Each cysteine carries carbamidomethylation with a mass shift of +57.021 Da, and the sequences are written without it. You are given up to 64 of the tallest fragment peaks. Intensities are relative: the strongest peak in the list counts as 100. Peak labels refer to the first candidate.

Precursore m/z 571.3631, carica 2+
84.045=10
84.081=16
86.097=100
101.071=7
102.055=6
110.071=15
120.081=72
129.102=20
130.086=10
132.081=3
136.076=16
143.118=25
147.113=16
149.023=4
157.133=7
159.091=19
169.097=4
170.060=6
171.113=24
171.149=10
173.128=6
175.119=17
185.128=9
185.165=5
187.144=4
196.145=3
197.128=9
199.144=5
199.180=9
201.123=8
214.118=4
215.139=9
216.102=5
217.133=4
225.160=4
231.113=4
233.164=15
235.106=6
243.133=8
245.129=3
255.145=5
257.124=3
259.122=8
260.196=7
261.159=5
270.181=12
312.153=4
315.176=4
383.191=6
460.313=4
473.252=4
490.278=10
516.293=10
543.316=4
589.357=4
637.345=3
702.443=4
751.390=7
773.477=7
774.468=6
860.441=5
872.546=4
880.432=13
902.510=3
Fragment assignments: 147.113: y1 +K, 260.196: y2 +I, 460.313: y4 +SI, 589.357: y5 +E, 702.443: y6 +I, 773.477: y7 +A, 872.546: y8 +V, 171.113: b2 +AV, 270.181: b3 +V, 129.102: y1-18, 130.086: y1-17, 143.118: a2, 84.045: imm E-18, 84.081: imm K-17, 86.097: imm L/I, 102.055: imm E
First choice: AVVVAIESIIK
Estimated probability: 99%
Other contenders: none found
Bonds covered: 8 of 10
Measured neutral mass: 1140.712 Da

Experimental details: The sample was taken from Schistosoma mansoni. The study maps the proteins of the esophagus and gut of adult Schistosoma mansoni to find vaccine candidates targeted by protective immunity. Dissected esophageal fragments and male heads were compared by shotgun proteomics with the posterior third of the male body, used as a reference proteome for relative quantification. The peptides come from proteins digested with trypsin.